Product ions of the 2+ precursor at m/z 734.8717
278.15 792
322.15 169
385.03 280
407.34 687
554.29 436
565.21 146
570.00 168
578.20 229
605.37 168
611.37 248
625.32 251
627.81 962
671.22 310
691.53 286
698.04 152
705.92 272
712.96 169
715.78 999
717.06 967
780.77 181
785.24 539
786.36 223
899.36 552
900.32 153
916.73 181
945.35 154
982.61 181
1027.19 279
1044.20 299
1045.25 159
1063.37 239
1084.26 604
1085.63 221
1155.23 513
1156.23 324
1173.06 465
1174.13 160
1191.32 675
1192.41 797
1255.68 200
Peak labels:
278.15	y2
385.03	b4
407.34	y3
554.29	y4
578.20	y10²⁺
625.32	y5
627.81	y11²⁺
785.24	y6
786.36	y6 13C
899.36	y7
900.32	y7 13C
1027.19	y8
1084.26	y9
1155.23	y10
1156.23	y10 13C
1191.32	b11
Suggested sequence: ITVAGQNC(cam)AFEPR(+6)
How sure: near certain
Formula: C56[13C]6H99N19O20S | Theoretical neutral mass: 1467.7236 Da | Explained intensity: 51% | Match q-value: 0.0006 | Protein: Plexin-B2 (Plxnb2, B2RXS4) | Organism: Mus musculus | Precursor neutral mass: 1467.729 Da | Order taken from the database: I1-T2, P12-R13

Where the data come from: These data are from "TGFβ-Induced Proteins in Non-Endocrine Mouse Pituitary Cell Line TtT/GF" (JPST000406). Species of origin: Mus musculus. Sample conditions: strain: TtT/GF; material: cultured cells; silac mix: vehicle (light) and SB431542 TGFβ receptor I inhibitor (heavy); fraction: fraction 11. Protein digestion was performed with trypsin. The instrument was LTQ Orbitrap. Expect fragment mass errors of up to 0.5 m/z.